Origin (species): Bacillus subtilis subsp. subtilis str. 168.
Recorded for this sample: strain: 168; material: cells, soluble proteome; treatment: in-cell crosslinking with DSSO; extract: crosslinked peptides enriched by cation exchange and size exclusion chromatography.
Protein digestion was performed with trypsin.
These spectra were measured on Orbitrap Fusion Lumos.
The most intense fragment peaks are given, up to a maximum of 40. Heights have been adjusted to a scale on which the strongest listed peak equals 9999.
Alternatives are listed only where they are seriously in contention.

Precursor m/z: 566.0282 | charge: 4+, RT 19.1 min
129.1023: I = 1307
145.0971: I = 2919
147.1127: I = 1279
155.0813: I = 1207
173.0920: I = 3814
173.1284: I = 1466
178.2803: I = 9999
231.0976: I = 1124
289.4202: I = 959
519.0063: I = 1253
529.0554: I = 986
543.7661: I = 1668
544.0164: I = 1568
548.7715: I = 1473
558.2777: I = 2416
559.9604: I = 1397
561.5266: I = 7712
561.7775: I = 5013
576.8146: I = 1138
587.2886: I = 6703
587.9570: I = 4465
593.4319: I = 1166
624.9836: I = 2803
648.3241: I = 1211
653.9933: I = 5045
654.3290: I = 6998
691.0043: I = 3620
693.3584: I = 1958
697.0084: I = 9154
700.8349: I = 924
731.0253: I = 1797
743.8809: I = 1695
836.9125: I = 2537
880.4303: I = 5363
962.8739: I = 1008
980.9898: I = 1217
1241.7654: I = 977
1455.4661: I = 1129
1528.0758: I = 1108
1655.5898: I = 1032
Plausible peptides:
1. ATESISGETYGKDNVKDTAFK, probable, 90%
Modified residues: none | Formula: C97H153N25O37 | Calculated mass: 2260.0859 Da | Bond coverage: 8 of 20 | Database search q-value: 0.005 | From protein: Alanine--tRNA ligase (alaS, O34526) | Residues the ladder does not order: A1-T2, G7-E8, Y10-F20
Identified fragments:
129.1023: I = 1307 = y1-H2O
145.0971: I = 2919 = a2
147.1127: I = 1279 = y1
155.0813: I = 1207 = b2-H2O
173.0920: I = 3814 = b2
173.1284: I = 1466 = none
178.2803: I = 9999 = none
231.0976: I = 1124 = internal-TE
289.4202: I = 959 = none
519.0063: I = 1253 = none
529.0554: I = 986 = none
543.7661: I = 1668 = none
544.0164: I = 1568 = none
548.7715: I = 1473 = none
558.2777: I = 2416 = y15+++
559.9604: I = 1397 = none
561.5266: I = 7712 = precursor-H2O++++
561.7775: I = 5013 = precursor-NH3++++
576.8146: I = 1138 = none
587.2886: I = 6703 = y16+++
587.9570: I = 4465 = none
593.4319: I = 1166 = none
624.9836: I = 2803 = y17+++
648.3241: I = 1211 = none
653.9933: I = 5045 = y18+++
654.3290: I = 6998 = y18+++ isotope
691.0043: I = 3620 = none
693.3584: I = 1958 = y12++
697.0084: I = 9154 = y19+++
700.8349: I = 924 = none
731.0253: I = 1797 = none
743.8809: I = 1695 = y13++
836.9125: I = 2537 = y15++
880.4303: I = 5363 = y16++
962.8739: I = 1008 = none
980.9898: I = 1217 = none
1241.7654: I = 977 = none
1455.4661: I = 1129 = none
1528.0758: I = 1108 = none
1655.5898: I = 1032 = none